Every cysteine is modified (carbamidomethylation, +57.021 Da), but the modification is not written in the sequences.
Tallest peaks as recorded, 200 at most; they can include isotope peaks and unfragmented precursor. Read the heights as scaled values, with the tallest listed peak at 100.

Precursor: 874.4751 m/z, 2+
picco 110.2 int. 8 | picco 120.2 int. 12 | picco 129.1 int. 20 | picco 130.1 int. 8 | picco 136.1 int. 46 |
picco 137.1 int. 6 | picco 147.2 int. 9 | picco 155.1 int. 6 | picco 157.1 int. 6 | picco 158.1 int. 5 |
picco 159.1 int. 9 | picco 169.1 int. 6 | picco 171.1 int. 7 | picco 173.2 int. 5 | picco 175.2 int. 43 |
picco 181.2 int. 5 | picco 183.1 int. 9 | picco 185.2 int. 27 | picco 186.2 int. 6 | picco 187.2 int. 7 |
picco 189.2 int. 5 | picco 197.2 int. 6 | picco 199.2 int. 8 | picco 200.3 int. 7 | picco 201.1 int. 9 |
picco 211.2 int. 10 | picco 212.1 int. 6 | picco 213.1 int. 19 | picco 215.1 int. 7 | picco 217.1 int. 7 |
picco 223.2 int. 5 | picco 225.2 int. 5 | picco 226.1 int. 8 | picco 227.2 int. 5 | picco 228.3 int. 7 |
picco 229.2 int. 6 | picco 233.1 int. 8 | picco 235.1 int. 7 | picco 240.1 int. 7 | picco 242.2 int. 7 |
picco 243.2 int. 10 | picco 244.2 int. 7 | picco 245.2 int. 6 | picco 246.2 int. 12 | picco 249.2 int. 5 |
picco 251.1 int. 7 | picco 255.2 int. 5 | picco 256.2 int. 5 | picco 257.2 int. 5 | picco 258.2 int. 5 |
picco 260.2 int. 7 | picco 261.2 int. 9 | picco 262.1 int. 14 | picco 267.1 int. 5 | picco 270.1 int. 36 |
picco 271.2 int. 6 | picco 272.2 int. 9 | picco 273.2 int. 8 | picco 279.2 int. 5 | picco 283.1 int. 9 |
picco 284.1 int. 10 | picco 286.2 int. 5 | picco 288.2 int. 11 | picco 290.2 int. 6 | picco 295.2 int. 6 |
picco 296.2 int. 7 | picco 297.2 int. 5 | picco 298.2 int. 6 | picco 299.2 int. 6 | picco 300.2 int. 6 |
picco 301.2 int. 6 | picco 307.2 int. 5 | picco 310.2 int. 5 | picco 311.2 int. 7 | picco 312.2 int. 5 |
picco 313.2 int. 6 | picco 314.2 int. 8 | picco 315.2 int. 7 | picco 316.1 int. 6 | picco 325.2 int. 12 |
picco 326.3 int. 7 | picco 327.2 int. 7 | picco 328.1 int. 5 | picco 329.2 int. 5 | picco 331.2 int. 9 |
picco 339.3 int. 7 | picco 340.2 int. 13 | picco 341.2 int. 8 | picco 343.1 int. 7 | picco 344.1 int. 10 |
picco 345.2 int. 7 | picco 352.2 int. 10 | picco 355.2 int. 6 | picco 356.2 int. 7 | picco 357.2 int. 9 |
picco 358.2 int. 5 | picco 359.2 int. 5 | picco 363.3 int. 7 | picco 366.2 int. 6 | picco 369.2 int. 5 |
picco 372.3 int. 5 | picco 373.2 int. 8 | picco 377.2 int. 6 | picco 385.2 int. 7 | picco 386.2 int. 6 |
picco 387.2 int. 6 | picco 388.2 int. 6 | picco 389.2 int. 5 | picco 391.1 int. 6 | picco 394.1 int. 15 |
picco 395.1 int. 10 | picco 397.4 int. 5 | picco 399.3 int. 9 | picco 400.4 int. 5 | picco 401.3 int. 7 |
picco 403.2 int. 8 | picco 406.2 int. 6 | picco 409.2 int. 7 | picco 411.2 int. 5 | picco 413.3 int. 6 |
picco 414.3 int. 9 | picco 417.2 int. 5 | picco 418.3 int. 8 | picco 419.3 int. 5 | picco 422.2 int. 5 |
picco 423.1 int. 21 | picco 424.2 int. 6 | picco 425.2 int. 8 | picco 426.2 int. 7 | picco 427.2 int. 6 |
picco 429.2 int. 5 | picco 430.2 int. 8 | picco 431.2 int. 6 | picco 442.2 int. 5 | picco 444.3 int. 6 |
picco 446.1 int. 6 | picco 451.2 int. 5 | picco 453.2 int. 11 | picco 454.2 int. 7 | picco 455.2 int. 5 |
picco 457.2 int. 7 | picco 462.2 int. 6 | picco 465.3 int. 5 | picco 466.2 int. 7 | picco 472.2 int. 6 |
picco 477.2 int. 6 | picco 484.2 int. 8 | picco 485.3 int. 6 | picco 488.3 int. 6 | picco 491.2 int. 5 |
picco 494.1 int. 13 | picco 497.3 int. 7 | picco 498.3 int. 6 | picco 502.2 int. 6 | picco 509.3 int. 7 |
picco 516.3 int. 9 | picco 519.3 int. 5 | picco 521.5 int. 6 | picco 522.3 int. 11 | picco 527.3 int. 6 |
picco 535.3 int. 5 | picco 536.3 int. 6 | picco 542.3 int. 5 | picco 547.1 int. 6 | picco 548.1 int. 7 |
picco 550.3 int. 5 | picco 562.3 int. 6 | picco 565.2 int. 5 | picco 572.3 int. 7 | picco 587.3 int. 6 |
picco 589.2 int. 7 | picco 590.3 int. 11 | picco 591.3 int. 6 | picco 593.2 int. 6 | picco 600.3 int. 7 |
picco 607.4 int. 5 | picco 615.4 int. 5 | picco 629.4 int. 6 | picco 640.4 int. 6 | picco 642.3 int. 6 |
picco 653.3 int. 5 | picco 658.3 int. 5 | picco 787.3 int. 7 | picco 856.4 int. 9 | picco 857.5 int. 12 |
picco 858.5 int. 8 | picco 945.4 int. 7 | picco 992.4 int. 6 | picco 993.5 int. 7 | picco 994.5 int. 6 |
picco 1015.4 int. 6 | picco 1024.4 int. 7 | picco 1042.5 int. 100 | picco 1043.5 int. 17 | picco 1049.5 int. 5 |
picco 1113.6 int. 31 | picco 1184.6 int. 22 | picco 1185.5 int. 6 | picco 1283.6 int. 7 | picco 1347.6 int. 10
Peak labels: y1+ +R 175.2 | y3+ +ID 403.2 | y4+ +L 516.3 | y5+ +L 629.4 | y9+ 945.4 | y10+ +P 1042.5 | y11+ +A 1113.6 | y12+ +A 1184.6 | y13+ +Y 1347.6 | b2+ +IV 213.1 | b3+ +G 270.1 | b4+ +M 401.3 | y3-H2O+ 385.2 | y8-NH3+ 857.5 | a2+ 185.2 | a3+ 242.2 | a4+ 373.2 | a5+ 536.3 | b9-H2O+ or y8-H2O+ 856.4 | Y immonium 136.1 | y8-NH3+ isotope 858.5 | y10+ isotope 1043.5 | y12+ isotope 1185.5
Possible identities: {"IVGMYAAPAGSTLLIDR": 0.99}
Modified residues: none
Calculated monoisotopic mass: 1746.9338 Da
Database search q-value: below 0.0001
Neutral mass: 1746.936 Da

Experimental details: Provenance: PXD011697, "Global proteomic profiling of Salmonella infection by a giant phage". Biological source: Salmonella phage SPN3US. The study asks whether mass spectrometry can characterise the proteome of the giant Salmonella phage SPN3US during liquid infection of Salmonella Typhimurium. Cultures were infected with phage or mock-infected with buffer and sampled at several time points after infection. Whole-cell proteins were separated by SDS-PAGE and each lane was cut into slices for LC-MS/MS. Recorded for this sample: material: cells; medium: M9CA medium with glucose. The enzyme used for digestion was trypsin. What were the spectra measured on? Orbitrap Fusion Lumos. Expect fragment mass errors of up to 0.5 m/z.